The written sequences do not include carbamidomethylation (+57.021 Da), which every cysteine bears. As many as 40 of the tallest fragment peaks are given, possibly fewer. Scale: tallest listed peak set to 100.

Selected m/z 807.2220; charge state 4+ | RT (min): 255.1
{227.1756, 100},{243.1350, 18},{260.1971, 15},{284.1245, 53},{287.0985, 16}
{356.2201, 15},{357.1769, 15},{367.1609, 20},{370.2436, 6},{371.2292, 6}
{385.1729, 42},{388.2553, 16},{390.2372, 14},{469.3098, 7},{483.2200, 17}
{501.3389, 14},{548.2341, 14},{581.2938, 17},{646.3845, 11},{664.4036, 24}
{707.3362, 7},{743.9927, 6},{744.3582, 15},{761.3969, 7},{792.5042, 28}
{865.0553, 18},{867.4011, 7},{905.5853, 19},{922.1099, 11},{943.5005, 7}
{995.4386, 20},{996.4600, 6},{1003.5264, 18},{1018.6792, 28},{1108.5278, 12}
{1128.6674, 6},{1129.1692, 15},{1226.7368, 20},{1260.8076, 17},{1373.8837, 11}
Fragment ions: y2 +IK at 260.1971; y3 +Q at 388.2553; y4 +I at 501.3389; y5 +Y at 664.4036; y6 +K at 792.5042; y7 +I at 905.5853; y8 +L at 1018.6792; y10 +NK at 1260.8076; y11 +L at 1373.8837; y12 2+ +I at 743.9927; y14 2+ +LE at 865.0553; y19 2+ at 1128.6674; y21 2+ +PV at 1226.7368; b2 +LL at 227.1756; b3 +Y at 390.2372; y3-H2O at 370.2436; y3-NH3 at 371.2292; internal LE at 243.1350; internal PAD at 284.1245; internal GND at 287.0985; internal LLE at 356.2201; internal DQL at 357.1769; internal PADT at 385.1729; internal PVGND at 483.2200; internal PADTPV at 581.2938; y19 2+ isotope at 1129.1692
ID: LLYPADTPVGNDQLLEILNKLIKYIQIK
Match confidence: 99%
Alternative assignments: none close
PTMs: none | Chemical formula: C151H249N35O42 | Calculated monoisotopic mass: 3224.8424 Da | Organism: Homo sapiens | Stretches of unproven order: P4-T7, P8-V9, G10-L14, L15-E16, N19-K20, I27-K28

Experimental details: Species of origin: Homo sapiens. The sample: material: colon mucosa biopsy; clinical group: rheumatoid arthritis, gastrointestinal healthy; method: label-free LC-MS/MS, Q Exactive Plus, positive DDA. Digestion enzyme: trypsin. Acquired with HCD fragmentation.